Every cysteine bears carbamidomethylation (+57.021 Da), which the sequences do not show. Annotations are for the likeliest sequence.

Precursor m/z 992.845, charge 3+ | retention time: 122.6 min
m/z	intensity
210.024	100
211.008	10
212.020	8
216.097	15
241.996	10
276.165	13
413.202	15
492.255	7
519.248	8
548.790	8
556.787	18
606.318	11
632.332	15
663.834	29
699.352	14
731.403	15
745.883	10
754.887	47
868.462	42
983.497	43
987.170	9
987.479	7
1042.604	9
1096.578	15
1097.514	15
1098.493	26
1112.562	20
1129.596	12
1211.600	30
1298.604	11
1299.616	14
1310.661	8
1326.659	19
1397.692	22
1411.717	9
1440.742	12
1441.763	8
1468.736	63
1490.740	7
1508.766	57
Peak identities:
| m/z | ion |
|---|---|
| 216.097 | b2 |
| 276.165 | y2 |
| 413.202 | PTVD internal |
| 519.248 | y4 |
| 548.790 | y9++ |
| 556.787 | b10++ |
| 606.318 | b11++ |
| 632.332 | y5 |
| 663.834 | b12++ |
| 699.352 | b13++ |
| 731.403 | y6 |
| 745.883 | y13-H2O++ |
| 754.887 | y13++ |
| 868.462 | y7 |
| 983.497 | y8 |
| 987.170 | precursor-NH3+++ |
| 1096.578 | y9 |
| 1112.562 | b10 |
| 1211.600 | y10 |
| 1310.661 | y11 |
| 1326.659 | b12 |
| 1397.692 | b13 |
| 1411.717 | y12 |
| 1440.742 | a14 |
| 1468.736 | b14 |
| 1490.740 | y13-H2O |
| 1508.766 | y13 |
ID: SQLGDRLNVEVDAAPTVDLN(+0.98)HVLNETR
Certainty: fairly high
Elemental formula: C125H206N38O46
Monoisotopic mass: 2975.4948 Da
Cleavages seen: 16 of 26
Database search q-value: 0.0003
Precursor neutral mass: 2975.513 Da

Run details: The study's record names Homo sapiens and Mus musculus. Proteolysis was carried out with trypsin. Source instrument: Q Exactive.